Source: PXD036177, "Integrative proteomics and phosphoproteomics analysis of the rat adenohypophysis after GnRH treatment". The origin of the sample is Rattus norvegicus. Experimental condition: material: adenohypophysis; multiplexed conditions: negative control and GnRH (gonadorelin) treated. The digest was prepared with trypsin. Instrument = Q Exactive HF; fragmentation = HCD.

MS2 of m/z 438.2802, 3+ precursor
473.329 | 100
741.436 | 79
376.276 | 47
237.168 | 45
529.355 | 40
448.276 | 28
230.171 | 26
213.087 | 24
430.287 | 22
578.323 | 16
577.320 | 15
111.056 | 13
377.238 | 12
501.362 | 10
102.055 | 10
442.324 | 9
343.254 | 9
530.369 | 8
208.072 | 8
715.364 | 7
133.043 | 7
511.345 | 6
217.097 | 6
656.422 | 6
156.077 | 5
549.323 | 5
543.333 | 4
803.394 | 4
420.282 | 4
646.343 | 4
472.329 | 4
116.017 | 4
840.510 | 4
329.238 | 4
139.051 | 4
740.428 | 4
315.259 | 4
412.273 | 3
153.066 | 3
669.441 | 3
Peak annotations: 213.087 [int. PD]; 230.171 [tag ion]; 237.168 [y2++]; 315.259 [a1]; 343.254 [b1]; 376.276 [y1]; 412.273 [b2-H2O]; 430.287 [b2]; 473.329 [y2]; 501.362 [a3]; 511.345 [b3-H2O]; 529.355 [b3]; 741.436 [b5]; 840.510 [b6]
Likeliest peptide: (tmt)-LSVPDVPK(tmt)
Confidence: 0.99
Modifications: a TMT 6/10/11-plex tag on the N-terminus and a TMT 6/10/11-plex tag on K8 | Precursor error: +1.5 ppm | Matched intensity: 68% | Bonds covered: 6 of 7 | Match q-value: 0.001 | Observed mass: 1311.819 Da | Stretches of unproven order: P4-D5